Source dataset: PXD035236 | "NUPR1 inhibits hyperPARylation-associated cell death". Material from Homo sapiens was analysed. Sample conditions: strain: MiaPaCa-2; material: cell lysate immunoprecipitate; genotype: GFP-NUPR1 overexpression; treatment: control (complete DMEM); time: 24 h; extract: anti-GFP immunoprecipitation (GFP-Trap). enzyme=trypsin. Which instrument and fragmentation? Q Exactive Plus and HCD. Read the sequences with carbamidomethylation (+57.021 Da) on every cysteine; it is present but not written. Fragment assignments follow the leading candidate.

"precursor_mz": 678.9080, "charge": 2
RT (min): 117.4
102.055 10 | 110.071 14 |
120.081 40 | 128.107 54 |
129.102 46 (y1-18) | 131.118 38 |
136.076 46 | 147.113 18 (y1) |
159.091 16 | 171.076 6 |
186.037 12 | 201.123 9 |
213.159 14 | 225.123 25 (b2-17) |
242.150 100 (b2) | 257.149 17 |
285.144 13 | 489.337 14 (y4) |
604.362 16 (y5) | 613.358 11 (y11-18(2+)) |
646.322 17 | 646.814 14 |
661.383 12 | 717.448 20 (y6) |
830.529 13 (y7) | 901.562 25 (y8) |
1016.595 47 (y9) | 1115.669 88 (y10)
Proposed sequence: LQVDALIDTIKK
Confidence: 99%
Calculated monoisotopic mass: 1355.8024 Da | Precursor mass error: -0.7 ppm | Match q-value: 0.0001 | Protein match: Unconventional myosin-XVIIIa (MYO18A, Q92614) | Organism: Homo sapiens | Residues the ladder does not order: L1-Q2, T9-K11